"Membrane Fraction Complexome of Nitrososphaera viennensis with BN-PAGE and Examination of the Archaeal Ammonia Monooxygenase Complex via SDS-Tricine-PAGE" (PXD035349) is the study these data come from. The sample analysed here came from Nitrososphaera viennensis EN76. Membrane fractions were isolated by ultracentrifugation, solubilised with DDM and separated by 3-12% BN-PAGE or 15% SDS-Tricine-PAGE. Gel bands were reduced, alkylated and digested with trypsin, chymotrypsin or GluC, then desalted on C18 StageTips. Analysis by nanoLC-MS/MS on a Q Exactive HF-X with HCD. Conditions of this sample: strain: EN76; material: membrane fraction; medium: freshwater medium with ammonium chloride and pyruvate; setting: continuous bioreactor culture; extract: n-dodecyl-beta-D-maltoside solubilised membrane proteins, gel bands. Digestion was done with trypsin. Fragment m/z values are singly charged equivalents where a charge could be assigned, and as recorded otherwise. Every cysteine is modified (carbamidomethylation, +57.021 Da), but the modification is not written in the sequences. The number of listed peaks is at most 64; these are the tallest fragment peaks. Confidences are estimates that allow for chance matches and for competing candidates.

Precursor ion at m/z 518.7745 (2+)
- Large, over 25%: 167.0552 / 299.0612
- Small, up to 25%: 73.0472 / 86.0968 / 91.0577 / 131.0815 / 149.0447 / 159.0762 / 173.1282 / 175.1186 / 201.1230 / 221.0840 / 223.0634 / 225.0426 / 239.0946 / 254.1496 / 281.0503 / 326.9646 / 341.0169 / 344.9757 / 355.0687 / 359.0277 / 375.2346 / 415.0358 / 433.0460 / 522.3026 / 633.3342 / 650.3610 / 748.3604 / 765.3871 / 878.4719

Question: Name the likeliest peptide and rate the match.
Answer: {"ASIDQFSLR": "secure"}

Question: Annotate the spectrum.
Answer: {"86.10": "imm(L/I)", "131.08": "a(2)", "159.08": "b(2)", "175.12": "y(1)", "254.15": "b(3)-H2O", "375.23": "y(3)", "522.30": "y(4)", "633.33": "y(5)-NH3", "650.36": "y(5)", "748.36": "y(6)-NH3", "765.39": "y(6)", "878.47": "y(7)"}